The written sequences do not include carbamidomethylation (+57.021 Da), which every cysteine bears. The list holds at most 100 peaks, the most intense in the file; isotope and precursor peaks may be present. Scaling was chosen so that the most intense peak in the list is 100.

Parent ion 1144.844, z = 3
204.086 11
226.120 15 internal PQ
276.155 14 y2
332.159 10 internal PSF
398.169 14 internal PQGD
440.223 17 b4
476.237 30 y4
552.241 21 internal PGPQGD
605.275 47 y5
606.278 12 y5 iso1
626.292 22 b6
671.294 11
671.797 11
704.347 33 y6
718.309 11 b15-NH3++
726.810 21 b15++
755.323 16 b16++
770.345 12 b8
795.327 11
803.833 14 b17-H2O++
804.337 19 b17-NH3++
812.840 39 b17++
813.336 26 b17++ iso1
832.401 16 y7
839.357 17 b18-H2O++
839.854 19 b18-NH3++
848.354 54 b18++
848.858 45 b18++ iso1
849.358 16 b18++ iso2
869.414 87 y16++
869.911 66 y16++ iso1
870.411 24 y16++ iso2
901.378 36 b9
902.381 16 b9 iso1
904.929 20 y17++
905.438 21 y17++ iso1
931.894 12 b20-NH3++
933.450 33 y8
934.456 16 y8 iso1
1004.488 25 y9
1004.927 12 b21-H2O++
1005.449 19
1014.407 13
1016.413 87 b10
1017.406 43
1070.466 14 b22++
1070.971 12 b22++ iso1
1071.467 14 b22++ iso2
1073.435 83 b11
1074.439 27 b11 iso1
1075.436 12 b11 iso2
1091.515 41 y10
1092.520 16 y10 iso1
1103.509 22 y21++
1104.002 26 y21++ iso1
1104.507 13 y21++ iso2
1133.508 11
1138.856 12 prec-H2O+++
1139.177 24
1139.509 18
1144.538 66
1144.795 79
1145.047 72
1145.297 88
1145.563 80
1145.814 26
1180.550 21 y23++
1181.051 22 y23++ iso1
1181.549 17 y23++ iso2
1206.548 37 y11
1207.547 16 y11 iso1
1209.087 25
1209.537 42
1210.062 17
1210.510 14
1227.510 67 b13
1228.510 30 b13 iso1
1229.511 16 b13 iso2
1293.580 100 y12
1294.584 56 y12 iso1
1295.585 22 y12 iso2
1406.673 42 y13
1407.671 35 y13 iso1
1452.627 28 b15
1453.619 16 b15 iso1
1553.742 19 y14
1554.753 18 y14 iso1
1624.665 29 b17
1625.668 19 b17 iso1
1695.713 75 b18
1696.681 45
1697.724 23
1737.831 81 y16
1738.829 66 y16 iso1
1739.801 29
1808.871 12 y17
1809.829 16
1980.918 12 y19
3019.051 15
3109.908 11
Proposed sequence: RGPEGEGSMDGPGPQGDAPSFLSDSATQVEAEEK
Confidence: near certain, 99%
PTMs: none | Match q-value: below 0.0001 | Organism: Mus musculus | Observed mass: 3431.510 Da

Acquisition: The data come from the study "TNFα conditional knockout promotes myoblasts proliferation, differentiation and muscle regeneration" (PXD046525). This sample is of Mus musculus origin. Peptides were produced with trypsin as the protease. Which instrument and fragmentation? Orbitrap Exploris 480 and HCD.